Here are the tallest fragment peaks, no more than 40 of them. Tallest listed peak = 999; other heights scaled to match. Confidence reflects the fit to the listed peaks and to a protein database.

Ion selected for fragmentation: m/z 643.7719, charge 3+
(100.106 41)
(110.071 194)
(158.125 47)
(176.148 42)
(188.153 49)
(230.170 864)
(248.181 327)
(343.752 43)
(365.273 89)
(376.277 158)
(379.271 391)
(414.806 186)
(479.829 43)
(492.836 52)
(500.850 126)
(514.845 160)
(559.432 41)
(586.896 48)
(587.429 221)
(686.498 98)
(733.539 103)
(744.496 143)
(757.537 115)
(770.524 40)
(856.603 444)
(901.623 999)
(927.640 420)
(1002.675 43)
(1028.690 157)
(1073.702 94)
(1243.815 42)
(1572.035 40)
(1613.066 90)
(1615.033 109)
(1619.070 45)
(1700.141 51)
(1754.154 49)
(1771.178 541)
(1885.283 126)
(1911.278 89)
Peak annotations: y1 +K(tmt) 376.277 | y2 +K(tmt) 733.539 | y4 +PA 901.623 | y5 +T 1002.675 | y6 +A 1073.702 | y7++ +V 586.896 | y8 +A 1243.815 | b1 +(tmt)-K(tmt) 587.429 | b2 +V 686.498 | b2++ 343.752 | b3 +A 757.537 | b3++ 379.271 | b4 +V 856.603 | b5 +A 927.640 | b6 +T 1028.690 | b6++ 514.845 | y5-H2O++ 492.836 | a1 559.432 | intact tag 230.170
Candidates:
  (tmt)-K(tmt)VAVATPAK(tmt)K(tmt) (99%)
PTMs: a TMT 6/10/11-plex tag on the N-terminus, a TMT 6/10/11-plex tag on K1, a TMT 6/10/11-plex tag on K9 and a TMT 6/10/11-plex tag on K10 | Error: -1.0 ppm | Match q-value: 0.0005 | Organism: Homo sapiens | Residues the ladder does not order: P7-A8

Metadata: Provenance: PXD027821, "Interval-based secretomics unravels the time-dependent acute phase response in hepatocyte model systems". The sample comes from Homo sapiens. The peptides come from proteins digested with trypsin. The peptides were measured on Q Exactive.